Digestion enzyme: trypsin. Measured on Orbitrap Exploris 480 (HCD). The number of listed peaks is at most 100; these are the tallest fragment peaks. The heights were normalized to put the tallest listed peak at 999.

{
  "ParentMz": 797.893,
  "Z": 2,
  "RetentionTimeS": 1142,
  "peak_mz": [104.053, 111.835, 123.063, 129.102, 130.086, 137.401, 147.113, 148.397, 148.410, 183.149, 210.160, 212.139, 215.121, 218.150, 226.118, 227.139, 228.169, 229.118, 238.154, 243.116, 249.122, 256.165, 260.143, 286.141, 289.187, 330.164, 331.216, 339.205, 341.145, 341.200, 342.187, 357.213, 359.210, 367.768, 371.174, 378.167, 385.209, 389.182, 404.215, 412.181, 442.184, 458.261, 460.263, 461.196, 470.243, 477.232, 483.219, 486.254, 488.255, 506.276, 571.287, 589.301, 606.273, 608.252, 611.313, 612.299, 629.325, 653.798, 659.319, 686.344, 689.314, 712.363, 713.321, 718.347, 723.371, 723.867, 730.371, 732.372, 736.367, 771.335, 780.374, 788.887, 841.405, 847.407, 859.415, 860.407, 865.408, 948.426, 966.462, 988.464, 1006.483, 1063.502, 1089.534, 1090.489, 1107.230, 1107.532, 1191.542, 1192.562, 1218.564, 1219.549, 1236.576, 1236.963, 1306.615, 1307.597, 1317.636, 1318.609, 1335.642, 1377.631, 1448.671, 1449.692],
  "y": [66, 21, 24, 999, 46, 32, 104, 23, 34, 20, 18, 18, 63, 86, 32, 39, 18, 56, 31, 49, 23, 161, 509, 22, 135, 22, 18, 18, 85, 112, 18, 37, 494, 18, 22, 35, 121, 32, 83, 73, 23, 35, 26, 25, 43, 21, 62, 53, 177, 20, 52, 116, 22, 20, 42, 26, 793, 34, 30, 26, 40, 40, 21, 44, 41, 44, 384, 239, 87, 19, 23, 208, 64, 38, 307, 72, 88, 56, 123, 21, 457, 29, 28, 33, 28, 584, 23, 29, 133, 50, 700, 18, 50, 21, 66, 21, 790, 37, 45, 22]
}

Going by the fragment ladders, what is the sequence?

Taking the precursor at m/z 797.893 with its charge of 2+, we get a neutral mass of 1593.771 Da.

Beginning at water plus a proton (19.018), read the y ions from the C-terminus:
y1 147.113: +128.095 = K
y2 218.150: +71.037 = A
y3 289.187: +71.037 = A
y4 404.215: +115.028 = D
y6 629.325: +225.110 = a gap, perhaps P + Q
y7 730.371: +101.046 = T
y8 859.415: +129.044 = E
y9 1006.483: +147.068 = F
y10 1107.532: +101.049 = T
y11 1236.576: +129.044 = E
y12 1335.642: +99.066 = V
The gap from the last y ion to the whole peptide (MH+) is 259.14, which corresponds to a gap, perhaps K + M

b ladder as read from the N-terminus, with a proton (1.007) as the base:
b2 260.143: +259.136 = a gap, perhaps K + M
b3 359.210: +99.067 = V
b4 488.255: +129.045 = E
b5 589.301: +101.046 = T
b6 736.367: +147.066 = F
b7 865.408: +129.041 = E
b8 966.462: +101.054 = T
b9 1063.502: +97.040 = P
b 1377.631: +314.129 = a gap, perhaps Q + W
b 1448.671: +71.040 = A
Gap from the last b ion to MH+ - H2O: 128.10 = K

The complement of y 404.215 lies 128.07 from b 1063.502: Q

Reading, N- to C-terminus: {259.136}VETFETPQDAAK (unresolved stretches are given as masses).

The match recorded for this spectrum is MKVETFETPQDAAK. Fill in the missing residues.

Gap 259.136 -> MK (259.135)
The peptide's calculated mass is 1593.771 Da.

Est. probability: 0.99
Fragment annotation:
- 129.102: y1-H2O
- 629.325: y6
- 1335.642: y12
- 1236.576: y11
- 1107.532: y10
- 260.143: b2
- 359.210: b3
- 1006.483: y9
- 730.371: y7
- 859.415: y8
- 732.372: y13^2
- 788.887: prec-H2O^2
- 488.255: b4
- 289.187: y3
- 1218.564: y11-H2O
- 966.462: b8
- 589.301: b5
- 341.200: b3-H2O
- 147.113: y1
- 865.408: b7
- 736.367: b6
- 218.150: y2
- 341.145: int PQD
- 404.215: y4
- 412.181: int PQDA
- 104.053: M immonium
- 1317.636: y12-H2O
- 841.405: y8-H2O
- 483.219: int PQDAA
- 229.118: int VE
- 571.287: b5-H2O
- 1219.549: y11-NH3
- 243.116: b2-NH3
- 130.086: y1-NH3
- 1448.671: b13
- 723.867: y13-NH3^2
- 470.243: b4-H2O
- 611.313: y6-H2O
- 723.371: y13-H2O^2
- 712.363: y7-H2O
- 689.314: b12^2
- 847.407: b7-H2O
- 1377.631: b12
- 357.213: int KVE
- 458.261: int KVET
- 378.167: int ETF
- 653.798: b11^2
- 226.118: int PQ
- 659.319: y12-H2O^2
- 1063.502: b9
- 1089.534: y10-H2O
- 612.299: y6-NH3
- 249.122: int TF
- 330.164: int VET
- 1318.609: y12-NH3
- 988.464: y9-H2O
- 477.232: int VETF
- 228.169: int KV
- 339.205: int KVE-H2O
- 342.187: b3-NH3
- 331.216: a3